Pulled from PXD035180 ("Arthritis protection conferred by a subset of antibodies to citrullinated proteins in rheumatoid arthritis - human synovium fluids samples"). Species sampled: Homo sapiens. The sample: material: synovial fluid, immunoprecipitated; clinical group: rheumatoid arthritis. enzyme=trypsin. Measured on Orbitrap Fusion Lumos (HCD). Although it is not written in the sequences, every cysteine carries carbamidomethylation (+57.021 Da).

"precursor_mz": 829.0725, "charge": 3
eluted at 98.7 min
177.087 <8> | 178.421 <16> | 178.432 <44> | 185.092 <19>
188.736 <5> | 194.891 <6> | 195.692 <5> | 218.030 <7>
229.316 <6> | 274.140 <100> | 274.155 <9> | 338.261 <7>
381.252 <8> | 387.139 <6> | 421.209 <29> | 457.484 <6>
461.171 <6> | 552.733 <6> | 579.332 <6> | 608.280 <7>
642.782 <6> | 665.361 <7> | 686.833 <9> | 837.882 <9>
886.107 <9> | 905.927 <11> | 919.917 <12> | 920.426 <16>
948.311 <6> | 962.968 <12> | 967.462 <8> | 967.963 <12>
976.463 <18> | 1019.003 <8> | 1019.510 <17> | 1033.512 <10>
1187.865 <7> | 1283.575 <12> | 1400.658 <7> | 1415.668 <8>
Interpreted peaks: 177.09 is y2, 274.14 is y3, 421.21 is y4, 1400.66 is b13, 919.92 is b17^2+, 976.46 is b18^2+, 1283.58 is b12-H2O, 642.78 is b12-NH3^2+, 837.88 is b16-NH3^2+, 967.46 is b18-H2O^2+, 185.09 is int. PS, 920.43 is b17^2+ iso1, 967.96 is b18-H2O^2+ iso1
Call: KGHIYQGS[Formyl]EADSVFSGFLIFPSA
Posterior probability: 0.10
Close rivals: KGHIYQGSEADS[Formyl]VFSGFLIFPSA (0.10); KGHIYQGSEADSVFS[Formyl]GFLIFPSA (0.10)
Measured neutral mass: 2484.196 Da